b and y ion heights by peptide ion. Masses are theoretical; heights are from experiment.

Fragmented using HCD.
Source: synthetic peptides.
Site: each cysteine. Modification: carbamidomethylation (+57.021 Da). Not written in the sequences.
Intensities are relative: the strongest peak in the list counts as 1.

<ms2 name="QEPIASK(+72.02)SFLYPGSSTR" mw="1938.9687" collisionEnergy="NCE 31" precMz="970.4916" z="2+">
<peaks>
<ion x="175.12" rel_int="0.23" label="y1"/>
<ion x="258.11" rel_int="0.21" label="b2"/>
<ion x="276.17" rel_int="0.01" label="y2"/>
<ion x="355.16" rel_int="0.13" label="b3"/>
<ion x="363.20" rel_int="0.06" label="y3"/>
<ion x="450.23" rel_int="0.19" label="y4"/>
<ion x="468.25" rel_int="0.04" label="b4"/>
<ion x="507.25" rel_int="0.12" label="y5"/>
<ion x="604.30" rel_int="1.00" label="y6"/>
<ion x="626.31" rel_int="0.01" label="b6"/>
<ion x="767.37" rel_int="0.36" label="y7"/>
<ion x="793.41" rel_int="0.02" label="y14^2"/>
<ion x="826.43" rel_int="0.02" label="b7"/>
<ion x="841.94" rel_int="0.04" label="y15^2"/>
<ion x="880.45" rel_int="0.22" label="y8"/>
<ion x="906.46" rel_int="0.04" label="y16^2"/>
<ion x="1027.52" rel_int="0.20" label="y9"/>
<ion x="1114.55" rel_int="0.26" label="y10"/>
<ion x="1314.67" rel_int="0.10" label="y11"/>
<ion x="1401.70" rel_int="0.33" label="y12"/>
<ion x="1472.74" rel_int="0.35" label="y13"/>
<ion x="1682.87" rel_int="0.12" label="y15"/>
</peaks>
</ms2>

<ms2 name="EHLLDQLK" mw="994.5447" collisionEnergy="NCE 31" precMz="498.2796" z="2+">
<peaks>
<ion x="147.11" rel_int="0.65" label="y1"/>
<ion x="260.20" rel_int="0.23" label="y2"/>
<ion x="267.11" rel_int="0.91" label="b2"/>
<ion x="368.68" rel_int="0.03" label="b6^2"/>
<ion x="380.19" rel_int="0.32" label="b3"/>
<ion x="388.26" rel_int="0.18" label="y3"/>
<ion x="433.76" rel_int="0.44" label="y7^2"/>
<ion x="493.28" rel_int="0.04" label="b4"/>
<ion x="503.28" rel_int="0.40" label="y4"/>
<ion x="608.30" rel_int="0.13" label="b5"/>
<ion x="616.37" rel_int="0.71" label="y5"/>
<ion x="729.45" rel_int="1.00" label="y6"/>
<ion x="736.36" rel_int="0.12" label="b6"/>
<ion x="866.51" rel_int="0.02" label="y7"/>
</peaks>
</ms2>

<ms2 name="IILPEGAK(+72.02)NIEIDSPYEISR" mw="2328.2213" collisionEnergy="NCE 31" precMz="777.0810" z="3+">
<peaks>
<ion x="175.12" rel_int="0.60" label="y1"/>
<ion x="227.18" rel_int="1.00" label="b2"/>
<ion x="262.15" rel_int="0.14" label="y2"/>
<ion x="340.26" rel_int="0.12" label="b3"/>
<ion x="375.24" rel_int="0.09" label="y3"/>
<ion x="382.70" rel_int="0.10" label="y6^2"/>
<ion x="437.31" rel_int="0.05" label="b4"/>
<ion x="447.77" rel_int="0.03" label="b8^2"/>
<ion x="504.28" rel_int="0.25" label="y4"/>
<ion x="566.35" rel_int="0.03" label="b5"/>
<ion x="661.34" rel_int="0.03" label="y11^2"/>
<ion x="667.34" rel_int="0.12" label="y5"/>
<ion x="694.41" rel_int="0.06" label="b7"/>
<ion x="764.39" rel_int="0.41" label="y6"/>
<ion x="783.42" rel_int="0.12" label="b14^2"/>
<ion x="818.41" rel_int="0.03" label="y13^2"/>
<ion x="831.95" rel_int="0.01" label="b15^2"/>
<ion x="851.43" rel_int="0.44" label="y7"/>
<ion x="894.53" rel_int="0.18" label="b8"/>
<ion x="966.45" rel_int="0.45" label="y8"/>
<ion x="995.49" rel_int="0.05" label="y17^2"/>
<ion x="1008.57" rel_int="0.12" label="b9"/>
<ion x="1079.54" rel_int="0.30" label="y9"/>
<ion x="1108.58" rel_int="0.06" label="y19^2"/>
<ion x="1121.66" rel_int="0.02" label="b10"/>
<ion x="1208.58" rel_int="0.38" label="y10"/>
<ion x="1250.70" rel_int="0.02" label="b11"/>
<ion x="1321.66" rel_int="0.02" label="y11"/>
<ion x="1435.71" rel_int="0.02" label="y12"/>
<ion x="1478.81" rel_int="0.02" label="b13"/>
<ion x="1763.88" rel_int="0.01" label="y15"/>
</peaks>
</ms2>

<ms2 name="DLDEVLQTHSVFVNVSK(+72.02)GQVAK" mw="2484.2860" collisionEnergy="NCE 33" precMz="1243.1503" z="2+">
<peaks>
<ion x="147.11" rel_int="0.21" label="y1"/>
<ion x="218.15" rel_int="0.32" label="y2"/>
<ion x="229.12" rel_int="0.22" label="b2"/>
<ion x="317.22" rel_int="0.27" label="y3"/>
<ion x="344.15" rel_int="0.69" label="b3"/>
<ion x="445.28" rel_int="0.10" label="y4"/>
<ion x="473.19" rel_int="1.00" label="b4"/>
<ion x="502.30" rel_int="0.51" label="y5"/>
<ion x="572.26" rel_int="0.77" label="b5"/>
<ion x="685.34" rel_int="0.26" label="b6"/>
<ion x="702.41" rel_int="0.27" label="y6"/>
<ion x="789.45" rel_int="0.63" label="y7"/>
<ion x="888.51" rel_int="0.12" label="y8"/>
<ion x="914.45" rel_int="0.10" label="b8"/>
<ion x="1002.56" rel_int="0.49" label="y9"/>
<ion x="1051.51" rel_int="0.23" label="b9"/>
<ion x="1101.63" rel_int="0.25" label="y10"/>
<ion x="1138.54" rel_int="0.32" label="b10"/>
<ion x="1237.61" rel_int="0.17" label="b11"/>
<ion x="1248.69" rel_int="0.41" label="y11"/>
<ion x="1347.76" rel_int="0.28" label="y12"/>
<ion x="1384.67" rel_int="0.36" label="b12"/>
<ion x="1434.80" rel_int="0.53" label="y13"/>
<ion x="1483.74" rel_int="0.30" label="b13"/>
<ion x="1571.85" rel_int="0.28" label="y14"/>
<ion x="1597.79" rel_int="0.15" label="b14"/>
<ion x="1672.90" rel_int="0.27" label="y15"/>
<ion x="1696.85" rel_int="0.15" label="b15"/>
<ion x="1783.89" rel_int="0.11" label="b16"/>
</peaks>
</ms2>